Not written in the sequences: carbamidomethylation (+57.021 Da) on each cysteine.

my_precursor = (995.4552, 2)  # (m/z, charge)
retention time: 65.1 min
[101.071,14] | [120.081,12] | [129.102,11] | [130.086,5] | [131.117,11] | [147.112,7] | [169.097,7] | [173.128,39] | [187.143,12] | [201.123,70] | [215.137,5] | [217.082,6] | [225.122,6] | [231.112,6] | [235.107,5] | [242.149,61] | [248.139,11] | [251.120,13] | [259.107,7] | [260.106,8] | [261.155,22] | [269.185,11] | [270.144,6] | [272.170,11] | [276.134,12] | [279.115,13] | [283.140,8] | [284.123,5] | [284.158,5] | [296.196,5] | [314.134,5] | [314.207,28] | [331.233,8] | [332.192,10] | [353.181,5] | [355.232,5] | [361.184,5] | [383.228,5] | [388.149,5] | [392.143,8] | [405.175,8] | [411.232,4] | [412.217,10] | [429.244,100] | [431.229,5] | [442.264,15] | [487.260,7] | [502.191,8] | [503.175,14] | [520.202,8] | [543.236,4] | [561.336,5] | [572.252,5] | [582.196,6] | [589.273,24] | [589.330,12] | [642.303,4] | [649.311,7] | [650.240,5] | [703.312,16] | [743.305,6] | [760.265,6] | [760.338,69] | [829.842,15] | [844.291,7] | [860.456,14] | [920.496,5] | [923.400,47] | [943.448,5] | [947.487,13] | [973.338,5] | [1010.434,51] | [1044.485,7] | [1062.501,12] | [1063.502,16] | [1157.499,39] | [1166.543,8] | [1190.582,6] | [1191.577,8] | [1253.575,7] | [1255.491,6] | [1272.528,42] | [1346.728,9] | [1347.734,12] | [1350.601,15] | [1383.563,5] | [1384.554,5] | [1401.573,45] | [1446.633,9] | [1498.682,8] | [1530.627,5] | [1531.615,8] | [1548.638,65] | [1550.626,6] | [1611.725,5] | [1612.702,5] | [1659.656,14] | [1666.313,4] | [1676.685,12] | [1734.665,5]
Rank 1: SLIQFEN[+0.9840]FSYGNCPANK
Posterior probability: 99%
Next best: none close
Intensity explained: 70% | Bond coverage: 15 of 16 | Precursor neutral mass: 1988.896 Da | Residues the ladder does not order: S1-L2
Peak identities: imm. Q (101.071) | imm. F (120.081) | y1-H2O+ (129.102) | y1-NH3+ (130.086) | y1+ (147.112) | internal PA (169.097) | a2+ (173.128) | b2+ (201.123) | internal FS (235.107) | internal IQ (242.149) | internal QF-CO (248.139) | y2+ (261.155) | internal QF (276.134) | internal PAN (283.140) | b3-H2O+ (296.196) | b3+ (314.207) | y3+ (332.192) | internal LIQ (355.232) | internal FEN[+0.9840] (392.143) | internal QFE (405.175) | y4-H2O+ (411.232) | y4-NH3+ (412.217) | y4+ (429.244) | b4+ (442.264) | internal QFEN[+0.9840] (520.202) | a5+ (561.336) | y5-NH3+ (572.252) | y5+ (589.273) | b5+ (589.330) | y6+ (703.312) | y7-NH3+ (743.305) | y7+ (760.338) | y14-H2O++ (829.842) | y8+ (923.400) | y9+ (1010.434) | y10+ (1157.499) | y11-NH3+ (1255.491) | y11+ (1272.528) | y12-H2O+ (1383.563) | y12-NH3+ (1384.554) | y12+ (1401.573) | y13-H2O+ (1530.627) | y13-NH3+ (1531.615) | y13+ (1548.638) | y14-NH3+ (1659.656) | y14+ (1676.685)

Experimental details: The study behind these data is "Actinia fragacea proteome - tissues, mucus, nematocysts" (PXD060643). This one is from Actinia fragacea. Experimental condition: material: nematocysts; extract: SDT buffer protein extract, trypsin digest. Enzymatic digestion was performed using trypsin. The instrument used was Q Exactive HF.